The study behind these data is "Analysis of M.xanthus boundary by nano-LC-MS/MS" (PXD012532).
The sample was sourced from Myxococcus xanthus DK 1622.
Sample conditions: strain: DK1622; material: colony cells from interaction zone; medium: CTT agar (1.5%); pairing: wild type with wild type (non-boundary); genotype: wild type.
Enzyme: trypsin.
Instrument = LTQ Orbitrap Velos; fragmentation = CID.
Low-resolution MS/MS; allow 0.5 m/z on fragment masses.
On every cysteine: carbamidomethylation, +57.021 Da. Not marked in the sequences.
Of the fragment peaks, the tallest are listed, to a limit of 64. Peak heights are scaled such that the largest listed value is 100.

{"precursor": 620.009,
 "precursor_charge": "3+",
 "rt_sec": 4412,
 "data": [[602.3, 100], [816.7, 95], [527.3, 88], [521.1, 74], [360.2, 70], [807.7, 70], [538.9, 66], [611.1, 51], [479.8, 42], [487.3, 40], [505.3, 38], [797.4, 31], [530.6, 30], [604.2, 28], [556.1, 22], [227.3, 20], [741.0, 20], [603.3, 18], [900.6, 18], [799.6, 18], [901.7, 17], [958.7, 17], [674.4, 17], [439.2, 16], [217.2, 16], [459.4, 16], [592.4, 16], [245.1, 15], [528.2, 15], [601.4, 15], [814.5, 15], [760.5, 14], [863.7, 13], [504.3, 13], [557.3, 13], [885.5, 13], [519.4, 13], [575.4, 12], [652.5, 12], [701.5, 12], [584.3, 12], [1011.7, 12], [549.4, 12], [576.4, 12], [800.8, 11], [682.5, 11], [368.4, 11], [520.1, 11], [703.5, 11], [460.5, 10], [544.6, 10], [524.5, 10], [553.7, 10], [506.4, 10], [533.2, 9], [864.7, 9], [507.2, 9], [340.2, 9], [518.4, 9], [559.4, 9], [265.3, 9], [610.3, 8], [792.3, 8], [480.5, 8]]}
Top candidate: ILPSLQFTPTGGSVQGQK 99%
Modified residues: none | Monoisotopic mass: 1856.9996 Da | Source protein: Outer membrane protein P1 (MXAN_7040, Q1CWS0) | Protein positions: 69-86 | Precursor neutral mass: 1857.005 Da
Peak identities: 227.3 [b2+]; 479.8 [y10++]; 524.5 [b5+]; 530.6 [y11++]; 559.4 [y5+]; 604.2 [y12++]; 652.5 [b6+]; 703.5 [y7+]; 760.5 [y8+]; 799.6 [b7+]; 816.7 [y16++]; 900.6 [b8+]; 958.7 [y10+]